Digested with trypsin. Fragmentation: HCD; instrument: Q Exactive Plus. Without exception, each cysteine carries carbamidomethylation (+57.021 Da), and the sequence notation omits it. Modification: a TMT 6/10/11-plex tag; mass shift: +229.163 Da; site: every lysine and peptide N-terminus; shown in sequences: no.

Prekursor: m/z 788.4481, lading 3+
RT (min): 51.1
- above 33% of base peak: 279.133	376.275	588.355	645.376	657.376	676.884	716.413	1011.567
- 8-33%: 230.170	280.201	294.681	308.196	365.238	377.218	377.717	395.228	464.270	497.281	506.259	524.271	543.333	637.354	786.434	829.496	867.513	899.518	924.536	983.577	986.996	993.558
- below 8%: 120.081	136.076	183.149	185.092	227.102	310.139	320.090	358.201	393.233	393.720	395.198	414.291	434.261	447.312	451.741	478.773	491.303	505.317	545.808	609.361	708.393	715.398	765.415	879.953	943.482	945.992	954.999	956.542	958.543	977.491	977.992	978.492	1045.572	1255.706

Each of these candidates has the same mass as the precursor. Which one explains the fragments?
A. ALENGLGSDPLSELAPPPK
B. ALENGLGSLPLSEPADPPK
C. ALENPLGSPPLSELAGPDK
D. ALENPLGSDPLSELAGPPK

C: ALENPLGSPPLSELAGPDK. b and y ions matched to peaks: 4 for A, 4 for B, 17 for C and 8 for D.

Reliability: 99%
Marked peaks:
m/z 185.092: int. SP
m/z 230.170: cleaved tag
m/z 294.681: y3^2+
m/z 308.196: int. PPL
m/z 376.275: y1
m/z 395.228: int. SPPL
m/z 414.291: b2
m/z 491.303: y2
m/z 524.271: int. PPLSE
m/z 543.333: b3
m/z 588.355: y3
m/z 637.354: int. PPLSEL
m/z 645.376: y4
m/z 657.376: b4
m/z 676.884: y11^2+
m/z 716.413: y5
m/z 829.496: y6
m/z 867.513: b6
m/z 924.536: b7
m/z 958.543: y7
m/z 983.577: a8
m/z 993.558: b8-18
m/z 1011.567: b8
m/z 1045.572: y8
m/z 1255.706: y10